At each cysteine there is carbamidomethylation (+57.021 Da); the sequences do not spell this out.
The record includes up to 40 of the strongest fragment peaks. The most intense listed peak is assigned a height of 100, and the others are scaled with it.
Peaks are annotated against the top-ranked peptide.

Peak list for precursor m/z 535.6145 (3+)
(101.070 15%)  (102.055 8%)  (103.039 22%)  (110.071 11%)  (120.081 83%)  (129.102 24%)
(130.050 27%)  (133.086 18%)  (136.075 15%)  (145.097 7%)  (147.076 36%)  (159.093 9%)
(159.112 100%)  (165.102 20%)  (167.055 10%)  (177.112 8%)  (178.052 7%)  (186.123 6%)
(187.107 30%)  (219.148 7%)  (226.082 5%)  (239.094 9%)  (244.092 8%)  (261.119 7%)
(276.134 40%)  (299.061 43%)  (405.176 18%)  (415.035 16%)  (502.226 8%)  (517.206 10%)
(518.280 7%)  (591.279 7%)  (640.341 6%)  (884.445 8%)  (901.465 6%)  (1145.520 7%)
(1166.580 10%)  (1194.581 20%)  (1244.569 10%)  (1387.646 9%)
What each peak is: 159.112 (a(2)), 120.081 (Imm-F), 276.134 (int. FQ), 147.076 (y(1)), 187.107 (b(2)), 130.050 (y(1)-NH3), 405.176 (int. FQE), 101.070 (Imm-Q), 244.092 (y(2)-NH3), 502.226 (y(5)), 102.055 (Imm-E), 884.445 (y(9)-NH3), 261.119 (y(2)), 591.279 (b(5)), 186.123 (int. GK), 901.465 (y(9))
Sequences that fit:
#1 SVFQELGKLTGPSNQ - 90%
Calculated mass: 1603.8206 Da | Mass error: +0.7 ppm | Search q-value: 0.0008 | Taxon: Mus musculus

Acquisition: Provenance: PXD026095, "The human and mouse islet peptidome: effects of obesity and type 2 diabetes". Organisms in this study: Homo sapiens and Mus musculus. The analysis was done without digesting the sample with a protease. MS used: Q Exactive.